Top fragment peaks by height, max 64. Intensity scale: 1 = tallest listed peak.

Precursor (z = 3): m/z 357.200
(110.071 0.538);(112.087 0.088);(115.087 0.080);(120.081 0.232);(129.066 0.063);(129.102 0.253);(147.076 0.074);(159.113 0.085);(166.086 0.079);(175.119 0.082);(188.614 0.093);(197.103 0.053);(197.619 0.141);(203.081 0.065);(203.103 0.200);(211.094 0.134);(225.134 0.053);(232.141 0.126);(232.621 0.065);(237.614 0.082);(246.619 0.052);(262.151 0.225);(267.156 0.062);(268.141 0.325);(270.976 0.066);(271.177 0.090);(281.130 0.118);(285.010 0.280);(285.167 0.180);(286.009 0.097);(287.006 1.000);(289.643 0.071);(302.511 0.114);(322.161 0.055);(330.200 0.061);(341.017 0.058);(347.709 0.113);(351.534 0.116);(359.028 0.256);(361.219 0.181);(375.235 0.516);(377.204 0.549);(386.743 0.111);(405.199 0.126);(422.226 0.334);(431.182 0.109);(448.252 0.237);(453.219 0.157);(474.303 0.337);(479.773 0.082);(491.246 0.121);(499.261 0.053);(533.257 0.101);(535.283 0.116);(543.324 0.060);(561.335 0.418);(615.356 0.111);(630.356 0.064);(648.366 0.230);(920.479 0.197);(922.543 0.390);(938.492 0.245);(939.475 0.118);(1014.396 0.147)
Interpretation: QRHSSVSRL
Confidence: 99%
PTMs: none | Formula: C43H76N18O14 | Theoretical neutral mass: 1068.5788 Da | Backbone bonds with an ion: 6 of 8 | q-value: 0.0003 | Species: Homo sapiens | Measured neutral mass: 1068.578 Da | Order not fixed by the main ion series: Q1-R2, S7-R8
Fragment annotation: 110.071: H immonium, 112.087: R-NH3 immonium, 203.103: b3-NH3++, 246.619: b4-NH3++, 267.156: b2-H2O, 268.141: b2-NH3, 271.177: y2-NH3, 285.167: b2, 289.643: b5-H2O++, 375.235: y3, 405.199: b3-NH3, 422.226: b3, 474.303: y4, 491.246: b4-H2O, 543.324: y5-H2O, 561.335: y5, 630.356: y6-H2O, 648.366: y6, 920.479: b8-H2O, 938.492: b8

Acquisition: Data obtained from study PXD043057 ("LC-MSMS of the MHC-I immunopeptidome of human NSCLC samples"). Species: Homo sapiens. Sample details: material: lung tumor tissue; clinical group: non-small cell lung carcinoma; extract: MHC class I immunoprecipitation (W6/32), eluted peptides. The peptides under study were measured in the absence of a protease digestion step. Spectra were acquired on orbitrap.